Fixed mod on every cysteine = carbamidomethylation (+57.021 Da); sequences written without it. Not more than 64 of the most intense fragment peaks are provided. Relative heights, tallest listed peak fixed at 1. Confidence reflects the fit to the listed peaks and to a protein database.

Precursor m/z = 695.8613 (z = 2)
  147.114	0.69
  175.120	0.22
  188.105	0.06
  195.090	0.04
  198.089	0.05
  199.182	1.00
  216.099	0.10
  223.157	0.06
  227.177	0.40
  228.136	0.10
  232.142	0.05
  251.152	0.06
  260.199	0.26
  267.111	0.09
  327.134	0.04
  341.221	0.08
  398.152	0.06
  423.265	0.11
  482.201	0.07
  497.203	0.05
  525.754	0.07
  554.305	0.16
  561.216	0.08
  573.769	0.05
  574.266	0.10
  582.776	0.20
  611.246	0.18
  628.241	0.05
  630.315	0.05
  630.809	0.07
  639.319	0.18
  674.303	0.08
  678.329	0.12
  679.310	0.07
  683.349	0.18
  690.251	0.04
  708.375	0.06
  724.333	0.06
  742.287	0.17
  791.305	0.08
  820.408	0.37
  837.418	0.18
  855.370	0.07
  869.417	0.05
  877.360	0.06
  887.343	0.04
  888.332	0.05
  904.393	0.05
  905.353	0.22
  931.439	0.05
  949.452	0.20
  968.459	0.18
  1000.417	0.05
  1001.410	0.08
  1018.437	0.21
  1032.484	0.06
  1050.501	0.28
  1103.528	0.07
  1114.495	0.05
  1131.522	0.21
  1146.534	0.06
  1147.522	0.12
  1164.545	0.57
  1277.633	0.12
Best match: ILNTEHEMYLK - 0.99
Mods: none | Chemical formula: C62H99N15O19S | Theoretical neutral mass: 1389.6962 Da | Mass error: +8.5 ppm | Matched intensity: 76% | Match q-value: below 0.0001 | Observed mass: 1389.708 Da
Identified fragments:
- 147.114: y1
- 260.199: y2
- 423.265: y3
- 554.305: y4
- 683.349: y5
- 820.408: y6
- 949.452: y7
- 1050.501: y8
- 525.754: y8²⁺
- 1164.545: y9
- 582.776: y9²⁺
- 1277.633: y10
- 639.319: y10²⁺
- 227.177: b2
- 341.221: b3
- 708.375: b6
- 837.418: b7
- 968.459: b8
- 1131.522: b9
- 931.439: y7-H2O
- 1032.484: y8-H2O
- 1146.534: y9-H2O
- 1147.522: y9-NH3
- 573.769: y9-H2O²⁺
- 574.266: y9-NH3²⁺
- 630.315: y10-H2O²⁺
- 630.809: y10-NH3²⁺
- 1114.495: b9-NH3
- 199.182: a2
- 1103.528: a9
- 188.105: int(NT-CO)
- 198.089: int(NT-H2O)
- 216.099: int(NT)
- 228.136: int(LN)
- 267.111: int(EH)
- 398.152: int(HEM)
- 482.201: int(NTEH)
- 497.203: int(TEHE)
- 561.216: int(HEMY)

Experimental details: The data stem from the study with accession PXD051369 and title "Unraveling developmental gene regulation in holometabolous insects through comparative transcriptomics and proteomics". The sample comes from Bombyx mori. Recorded for this sample: material: whole animal; time: egg, freshly laid (white); stage: egg. The sample was digested using trypsin. Measured on Orbitrap Exploris 480 (HCD).